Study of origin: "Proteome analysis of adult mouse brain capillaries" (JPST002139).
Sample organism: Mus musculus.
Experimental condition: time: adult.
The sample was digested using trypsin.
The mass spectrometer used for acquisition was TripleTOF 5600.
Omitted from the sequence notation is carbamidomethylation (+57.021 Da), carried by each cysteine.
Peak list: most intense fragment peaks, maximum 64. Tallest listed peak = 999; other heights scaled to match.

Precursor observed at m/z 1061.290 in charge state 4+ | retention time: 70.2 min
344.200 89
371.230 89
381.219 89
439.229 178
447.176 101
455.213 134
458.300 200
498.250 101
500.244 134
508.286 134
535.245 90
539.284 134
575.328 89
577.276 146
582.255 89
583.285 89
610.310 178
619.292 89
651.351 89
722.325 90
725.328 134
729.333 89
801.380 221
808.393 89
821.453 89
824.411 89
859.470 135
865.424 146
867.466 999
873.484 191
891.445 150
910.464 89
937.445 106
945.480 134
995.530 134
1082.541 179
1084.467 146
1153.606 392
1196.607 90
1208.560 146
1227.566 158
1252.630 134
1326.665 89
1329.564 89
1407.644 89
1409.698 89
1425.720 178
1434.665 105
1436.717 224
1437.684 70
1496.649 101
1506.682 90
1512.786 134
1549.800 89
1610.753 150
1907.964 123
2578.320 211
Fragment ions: y8 = 867.466, y9 +Q = 995.530, y10 +S = 1082.541, y11 +A = 1153.606, y14 +M[+15.9949]LV = 1512.786, y24 = 2578.320, b6 = 729.333, b14 = 1436.717, b15 +L = 1549.800, b12-H2O = 1208.560, internal-LVAS = 371.230
First choice: YTLSYTAGPQGSPLLDPDIQITGNNIM[+15.9949]LVASQPALQGPER
Estimated confidence: 60%
Could also be: anything else [40%]